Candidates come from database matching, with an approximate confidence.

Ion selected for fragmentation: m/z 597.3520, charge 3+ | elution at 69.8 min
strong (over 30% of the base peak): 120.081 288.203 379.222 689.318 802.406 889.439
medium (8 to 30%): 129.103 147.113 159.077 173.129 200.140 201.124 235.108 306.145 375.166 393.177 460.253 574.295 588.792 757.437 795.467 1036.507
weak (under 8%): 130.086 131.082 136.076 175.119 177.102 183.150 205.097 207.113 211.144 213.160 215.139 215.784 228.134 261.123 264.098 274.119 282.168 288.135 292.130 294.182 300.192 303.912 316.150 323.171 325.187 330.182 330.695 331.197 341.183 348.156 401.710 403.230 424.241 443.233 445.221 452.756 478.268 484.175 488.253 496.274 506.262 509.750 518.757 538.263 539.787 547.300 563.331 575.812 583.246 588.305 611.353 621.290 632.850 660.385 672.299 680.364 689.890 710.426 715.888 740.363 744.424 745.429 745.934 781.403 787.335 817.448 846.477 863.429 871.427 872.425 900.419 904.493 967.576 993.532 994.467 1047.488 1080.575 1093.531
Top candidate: TVVLLTDDKKNVVAFK
Assignment confidence: 0.90
Mods: none
Calculated mass: 1789.0349 Da
Precursor error: -0.4 ppm
Matched intensity: 24%
Backbone bonds with an ion: 5 of 15
From protein: Mucin-2 (Muc2, Q80Z19)
Location: 444-459
Order taken from the database: T1-V2, T6-A14
Matched peaks:
  120.081 imm F
  173.129 a2
  201.124 b2
  147.113 y1
  129.103 y1-H2O
  795.467 y14++
  294.182 y2
  745.934 y13++
  130.086 y1-NH3
  632.850 y11++
  300.192 b3
Apparently also in the isolation window: TGFSLDNGDLR, 2+, precursor 597.79. Ions: b2 159.077, y1 175.119, y2 288.203, b3 306.145, b4 393.177, y3 403.230, y4 460.253, b5 506.262, y5 574.295, b6 621.290, y6 689.318, y7 802.406, y8 889.439, y9 1036.507, y10 1093.531

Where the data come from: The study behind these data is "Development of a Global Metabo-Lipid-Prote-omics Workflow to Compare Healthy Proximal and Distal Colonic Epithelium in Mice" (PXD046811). The sample originates from Mus musculus. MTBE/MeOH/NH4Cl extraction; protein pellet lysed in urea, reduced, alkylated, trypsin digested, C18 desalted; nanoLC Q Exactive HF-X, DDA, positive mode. Sample details: genotype: wild type; health: healthy. The proteins had been digested by trypsin. Fragment spectra were generated by HCD and measured on Q Exactive HF-X.